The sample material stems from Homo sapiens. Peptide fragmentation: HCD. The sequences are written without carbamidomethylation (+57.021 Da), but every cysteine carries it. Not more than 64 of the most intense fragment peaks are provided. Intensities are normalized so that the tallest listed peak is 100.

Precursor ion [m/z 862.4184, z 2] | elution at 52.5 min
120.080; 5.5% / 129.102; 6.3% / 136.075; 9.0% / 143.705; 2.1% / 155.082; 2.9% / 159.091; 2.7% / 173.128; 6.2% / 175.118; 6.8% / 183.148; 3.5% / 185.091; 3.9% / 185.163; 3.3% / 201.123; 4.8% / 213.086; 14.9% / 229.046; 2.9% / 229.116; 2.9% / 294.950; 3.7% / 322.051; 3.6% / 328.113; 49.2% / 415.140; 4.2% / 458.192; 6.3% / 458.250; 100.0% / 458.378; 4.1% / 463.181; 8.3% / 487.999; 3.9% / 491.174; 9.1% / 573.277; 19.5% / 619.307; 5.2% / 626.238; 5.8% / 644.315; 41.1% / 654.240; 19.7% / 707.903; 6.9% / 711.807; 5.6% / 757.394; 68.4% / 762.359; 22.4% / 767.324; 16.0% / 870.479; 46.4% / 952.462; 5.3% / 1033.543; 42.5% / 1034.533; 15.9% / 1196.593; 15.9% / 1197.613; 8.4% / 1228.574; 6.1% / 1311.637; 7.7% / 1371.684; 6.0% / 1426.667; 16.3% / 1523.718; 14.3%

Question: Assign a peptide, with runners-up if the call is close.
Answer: LSPDDYYILADPWR [0.99]

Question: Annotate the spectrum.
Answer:
imm Y	136.08
imm W	159.09
a2	173.13
y1	175.12
internal SP	185.09
b2	201.12
internal PD	213.09
internal PDD	328.11
y3	458.25
internal PDDY	491.17
y4	573.28
y5	644.32
internal PDDYY	654.24
y6	757.39
y12²⁺	762.36
internal PDDYYI	767.32
y7	870.48
y8	1033.54
y9	1196.59
y10	1311.64
y11	1426.67
y12	1523.72